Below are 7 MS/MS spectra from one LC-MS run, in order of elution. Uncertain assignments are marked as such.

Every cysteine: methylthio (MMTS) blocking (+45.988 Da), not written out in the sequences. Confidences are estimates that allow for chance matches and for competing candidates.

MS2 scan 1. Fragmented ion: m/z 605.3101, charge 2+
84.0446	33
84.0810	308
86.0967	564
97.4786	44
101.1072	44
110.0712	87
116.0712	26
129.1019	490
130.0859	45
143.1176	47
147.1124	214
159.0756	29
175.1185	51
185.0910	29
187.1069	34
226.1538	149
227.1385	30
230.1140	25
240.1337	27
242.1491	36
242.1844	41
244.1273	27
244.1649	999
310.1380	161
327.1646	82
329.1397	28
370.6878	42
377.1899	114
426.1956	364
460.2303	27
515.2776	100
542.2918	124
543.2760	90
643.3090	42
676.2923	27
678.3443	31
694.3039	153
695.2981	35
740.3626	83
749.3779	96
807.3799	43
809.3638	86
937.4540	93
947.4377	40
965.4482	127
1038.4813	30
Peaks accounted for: no assignments
Peptide: no reliable match

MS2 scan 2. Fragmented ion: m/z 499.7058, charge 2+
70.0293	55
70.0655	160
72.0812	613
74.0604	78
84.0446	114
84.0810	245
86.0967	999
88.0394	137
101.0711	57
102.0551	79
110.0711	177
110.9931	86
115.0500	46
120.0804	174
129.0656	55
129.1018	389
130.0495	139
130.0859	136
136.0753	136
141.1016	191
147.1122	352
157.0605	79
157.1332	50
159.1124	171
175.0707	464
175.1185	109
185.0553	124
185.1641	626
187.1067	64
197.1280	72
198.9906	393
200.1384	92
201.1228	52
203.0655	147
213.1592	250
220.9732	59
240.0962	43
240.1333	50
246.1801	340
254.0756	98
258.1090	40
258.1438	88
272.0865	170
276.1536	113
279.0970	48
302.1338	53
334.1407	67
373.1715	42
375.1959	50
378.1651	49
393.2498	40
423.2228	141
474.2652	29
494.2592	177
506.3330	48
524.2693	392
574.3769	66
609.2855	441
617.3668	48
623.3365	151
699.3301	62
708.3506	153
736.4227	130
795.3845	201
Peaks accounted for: no assignments
Peptide: none found

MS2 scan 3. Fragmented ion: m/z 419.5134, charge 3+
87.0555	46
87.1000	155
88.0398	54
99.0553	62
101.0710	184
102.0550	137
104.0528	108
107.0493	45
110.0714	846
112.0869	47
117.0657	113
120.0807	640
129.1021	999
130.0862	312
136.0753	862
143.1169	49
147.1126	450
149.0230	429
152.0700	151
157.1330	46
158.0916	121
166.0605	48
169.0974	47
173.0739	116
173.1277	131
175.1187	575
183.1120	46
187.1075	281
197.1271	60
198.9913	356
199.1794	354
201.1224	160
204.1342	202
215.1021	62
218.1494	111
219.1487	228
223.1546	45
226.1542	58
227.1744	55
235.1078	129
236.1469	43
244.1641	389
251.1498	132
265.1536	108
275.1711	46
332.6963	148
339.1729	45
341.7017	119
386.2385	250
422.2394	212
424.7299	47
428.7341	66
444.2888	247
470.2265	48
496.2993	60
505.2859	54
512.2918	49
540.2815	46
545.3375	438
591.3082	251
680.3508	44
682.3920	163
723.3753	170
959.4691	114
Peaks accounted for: no assignments
Peptide: none found

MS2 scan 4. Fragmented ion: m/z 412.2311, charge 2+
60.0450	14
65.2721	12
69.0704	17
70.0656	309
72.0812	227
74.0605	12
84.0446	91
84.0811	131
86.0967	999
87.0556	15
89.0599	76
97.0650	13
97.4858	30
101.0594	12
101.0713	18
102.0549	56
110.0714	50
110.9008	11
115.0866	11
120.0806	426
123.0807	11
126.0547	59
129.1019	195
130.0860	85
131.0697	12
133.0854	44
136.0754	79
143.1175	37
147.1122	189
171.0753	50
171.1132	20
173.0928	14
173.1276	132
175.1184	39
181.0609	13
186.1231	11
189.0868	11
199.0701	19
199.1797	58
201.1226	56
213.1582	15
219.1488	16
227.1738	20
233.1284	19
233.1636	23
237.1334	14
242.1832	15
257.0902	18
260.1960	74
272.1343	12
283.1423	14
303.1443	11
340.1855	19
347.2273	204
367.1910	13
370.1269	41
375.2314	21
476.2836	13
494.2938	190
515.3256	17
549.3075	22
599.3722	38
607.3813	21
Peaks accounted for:
| m/z | ion |
|---|---|
| 147.1122 | y1 +K |
| 260.1960 | y2 +L |
| 347.2273 | y3 +S |
| 494.2938 | y4 +F |
| 607.3813 | y5 +L |
| 129.1019 | y1-18 |
| 130.0860 | y1-17 |
| 242.1832 | y2-18 |
| 476.2836 | y4-18 |
| 199.0701 | b2-18 |
| 102.0549 | a1 |
| 189.0868 | a2 |
| 173.1276 | internal SL-28 |
| 201.1226 | internal SL |
| 60.0450 | Imm-S |
| 84.0446 | Imm-E-18 |
| 84.0811 | Imm-K-17 |
| 86.0967 | Imm-L/I |
| 120.0806 | Imm-F |
Peptide: ESLFSLK
Match confidence: strong
Other possibilities: none close
Cleavages seen: 5 of 6

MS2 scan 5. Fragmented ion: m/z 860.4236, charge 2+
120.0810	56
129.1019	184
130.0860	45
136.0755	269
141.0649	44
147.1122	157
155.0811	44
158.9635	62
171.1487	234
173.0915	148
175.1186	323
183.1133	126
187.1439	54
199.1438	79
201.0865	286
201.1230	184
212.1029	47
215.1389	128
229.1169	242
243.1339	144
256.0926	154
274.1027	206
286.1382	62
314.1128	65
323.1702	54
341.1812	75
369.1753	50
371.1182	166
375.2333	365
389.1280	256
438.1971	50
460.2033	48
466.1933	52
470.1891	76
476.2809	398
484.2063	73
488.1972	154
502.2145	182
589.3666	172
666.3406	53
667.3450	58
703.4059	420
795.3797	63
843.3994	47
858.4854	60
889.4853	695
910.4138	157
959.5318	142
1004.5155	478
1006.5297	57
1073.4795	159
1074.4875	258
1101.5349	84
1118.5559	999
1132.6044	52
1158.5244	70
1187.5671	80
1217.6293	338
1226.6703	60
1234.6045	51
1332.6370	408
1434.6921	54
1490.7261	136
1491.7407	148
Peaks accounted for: no assignments
Peptide: unassigned
A peptide near this m/z would explain some peaks: IDGTDVNDWNLTSLR [z=2] - y1 175.1186, b2 229.1169, b3 286.1382, y3 375.2333, y4 476.2809, b5 502.2145, y5 589.3666, y6 703.4059, y7 889.4853, y8 1004.5155, y9 1118.5559, y10 1217.6293, y13 1490.7261

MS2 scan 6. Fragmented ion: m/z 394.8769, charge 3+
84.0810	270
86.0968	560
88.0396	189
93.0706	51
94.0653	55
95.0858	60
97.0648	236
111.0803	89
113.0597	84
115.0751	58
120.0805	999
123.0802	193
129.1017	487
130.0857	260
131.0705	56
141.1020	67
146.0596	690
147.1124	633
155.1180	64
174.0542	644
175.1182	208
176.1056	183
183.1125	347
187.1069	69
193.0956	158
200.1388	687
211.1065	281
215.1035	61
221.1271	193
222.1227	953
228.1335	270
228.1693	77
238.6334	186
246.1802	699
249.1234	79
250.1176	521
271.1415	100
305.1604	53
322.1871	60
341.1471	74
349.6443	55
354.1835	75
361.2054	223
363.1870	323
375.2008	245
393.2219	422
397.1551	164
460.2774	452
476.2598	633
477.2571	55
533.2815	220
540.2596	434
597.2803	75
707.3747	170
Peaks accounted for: no assignments
Peptide: unassigned

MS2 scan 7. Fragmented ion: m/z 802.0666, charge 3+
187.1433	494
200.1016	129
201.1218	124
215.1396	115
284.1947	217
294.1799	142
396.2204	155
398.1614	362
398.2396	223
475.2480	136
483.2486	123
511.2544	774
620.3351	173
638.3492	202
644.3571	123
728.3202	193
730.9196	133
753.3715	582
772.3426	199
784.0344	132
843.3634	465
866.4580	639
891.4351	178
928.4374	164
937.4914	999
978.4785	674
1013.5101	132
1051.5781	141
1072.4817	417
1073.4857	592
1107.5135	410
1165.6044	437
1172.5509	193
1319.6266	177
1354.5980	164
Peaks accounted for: no assignments
Peptide: none found

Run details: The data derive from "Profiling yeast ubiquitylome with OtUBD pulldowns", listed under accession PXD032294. Species sampled: Saccharomyces cerevisiae. Digest: trypsin. The instrument in this experiment was Q Exactive.